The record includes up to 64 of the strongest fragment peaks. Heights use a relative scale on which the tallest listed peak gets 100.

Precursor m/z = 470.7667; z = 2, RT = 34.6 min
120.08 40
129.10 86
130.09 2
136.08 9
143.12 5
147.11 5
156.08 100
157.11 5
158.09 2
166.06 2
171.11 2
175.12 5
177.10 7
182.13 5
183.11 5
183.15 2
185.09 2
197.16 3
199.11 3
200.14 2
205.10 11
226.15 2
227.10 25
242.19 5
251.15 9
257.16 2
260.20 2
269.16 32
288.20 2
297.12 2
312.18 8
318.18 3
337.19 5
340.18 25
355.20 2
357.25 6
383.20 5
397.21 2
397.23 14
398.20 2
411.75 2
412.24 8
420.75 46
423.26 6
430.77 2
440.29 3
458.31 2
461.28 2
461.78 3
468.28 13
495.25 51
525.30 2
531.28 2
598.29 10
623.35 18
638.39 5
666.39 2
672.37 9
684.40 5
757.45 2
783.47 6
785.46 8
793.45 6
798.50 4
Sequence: FGIKPEIH (confidence 99%)
Modifications: none
Chemical formula: C45H69N11O11
Intensity explained: 61%
Backbone bonds with an ion: 7 of 7
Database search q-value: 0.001
Protein's organism: Saccharomyces cerevisiae
Measured neutral mass: 939.519 Da
Specificity: one end was not made by the enzyme
Stretches of unproven order: none
Peak assignments:
120.08	F immonium
143.12	internal-GI-CO
156.08	y1
171.11	internal-GI
177.10	a2
199.11	internal-PE-CO
205.10	b2
226.15	internal-KP
227.10	internal-PE
242.19	internal-IK
251.15	y2-H2O
269.16	y2
312.18	y5(2+)
318.18	b3
337.19	internal-KPE-H2O
340.18	internal-PEI
355.20	internal-KPE
397.23	y7(2+)
398.20	y3
468.28	internal-IKPE
495.25	y4
623.35	y5
672.37	b6
757.45	a7
785.46	b7
793.45	y7

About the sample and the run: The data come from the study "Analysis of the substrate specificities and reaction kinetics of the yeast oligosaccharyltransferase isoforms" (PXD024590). Biological source: Saccharomyces cerevisiae. For digestion, trypsin was used. These are HCD spectra acquired on Q Exactive.